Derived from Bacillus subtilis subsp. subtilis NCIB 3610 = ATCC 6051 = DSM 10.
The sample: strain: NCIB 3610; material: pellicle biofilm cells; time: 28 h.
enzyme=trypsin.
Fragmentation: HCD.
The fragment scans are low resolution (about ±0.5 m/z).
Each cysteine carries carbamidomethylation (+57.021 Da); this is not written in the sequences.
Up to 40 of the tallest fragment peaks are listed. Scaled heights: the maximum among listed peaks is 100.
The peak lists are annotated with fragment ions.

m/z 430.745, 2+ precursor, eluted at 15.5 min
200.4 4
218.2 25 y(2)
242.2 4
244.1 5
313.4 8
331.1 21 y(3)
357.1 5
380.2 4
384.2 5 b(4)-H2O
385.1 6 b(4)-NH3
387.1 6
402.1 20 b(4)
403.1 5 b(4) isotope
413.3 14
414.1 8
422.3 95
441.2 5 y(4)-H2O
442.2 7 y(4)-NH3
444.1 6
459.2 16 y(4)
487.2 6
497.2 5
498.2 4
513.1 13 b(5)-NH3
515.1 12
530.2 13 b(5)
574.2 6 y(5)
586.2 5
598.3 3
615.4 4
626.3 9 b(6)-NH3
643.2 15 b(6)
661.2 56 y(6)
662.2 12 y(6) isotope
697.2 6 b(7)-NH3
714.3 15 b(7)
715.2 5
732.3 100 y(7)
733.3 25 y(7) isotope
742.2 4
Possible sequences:
1) KASDQLAK [99%]
Formula: C36H65N11O13
Bonds covered: 7 of 7
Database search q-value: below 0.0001
Protein match: Iron uptake system component EfeM (efeM, P39596)
Position in protein: 142-149
Observed mass: 859.475 Da